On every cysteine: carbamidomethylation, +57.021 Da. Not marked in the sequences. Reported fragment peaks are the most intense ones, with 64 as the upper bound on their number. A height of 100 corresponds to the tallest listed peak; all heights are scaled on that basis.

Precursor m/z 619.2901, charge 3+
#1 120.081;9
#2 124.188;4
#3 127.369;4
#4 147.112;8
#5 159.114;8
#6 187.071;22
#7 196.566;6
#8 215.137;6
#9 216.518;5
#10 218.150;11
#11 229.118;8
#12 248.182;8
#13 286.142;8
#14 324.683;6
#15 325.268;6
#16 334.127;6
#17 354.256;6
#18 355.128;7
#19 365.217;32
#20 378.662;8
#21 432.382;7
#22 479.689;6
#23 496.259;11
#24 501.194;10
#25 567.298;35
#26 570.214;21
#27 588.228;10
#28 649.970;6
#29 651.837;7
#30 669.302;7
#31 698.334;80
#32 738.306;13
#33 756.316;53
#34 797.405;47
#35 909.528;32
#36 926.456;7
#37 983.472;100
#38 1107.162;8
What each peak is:
- y_1 +K, 147.112
- y_2 +A, 218.150
- y_3 +F, 365.217
- y_4 +M, 496.259
- y_5 +A, 567.298
- y_6 +M, 698.334
- y_7 +V, 797.405
- y_8 +E, 926.456
- y_9 +G, 983.472
- b_4, 501.194
- b_5 +S, 588.228
- b_3-NH3, 355.128
- b_5-H2O, 570.214
- b_7-H2O, 756.316
- int. GE, 187.071
- int. EV, 229.118
- int. VGE, 286.142
- int. MAM, 334.127
- immonium F, 120.081
Candidate peptides:
1. QNEESVSVGEVMAMFAK | firm, 99%
Modifications: none
Molecular formula: C78H126N20O28S2
Intensity explained: 76%
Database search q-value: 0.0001
Source protein: S-methyl-5'-thioadenosine phosphorylase (LOC113499273, A0A7E5W4R3)
Protein's organism: Trichoplusia ni
Neutral mass: 1854.848 Da
Order not shown by the fragments: Q1-E4, V6-V8

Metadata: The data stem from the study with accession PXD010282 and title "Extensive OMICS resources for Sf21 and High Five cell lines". The study's record names Spodoptera frugiperda and Trichoplusia ni. Sample conditions: strain: High Five; material: cells; extract: tryptic peptides, high pH reversed-phase prefractionated; method: MaxQuant Andromeda peak list, HCD FTMS. Protease for the digest: trypsin. These are deconvoluted peaks, so an ion of higher charge, the precursor included, can appear at its 1+ m/z.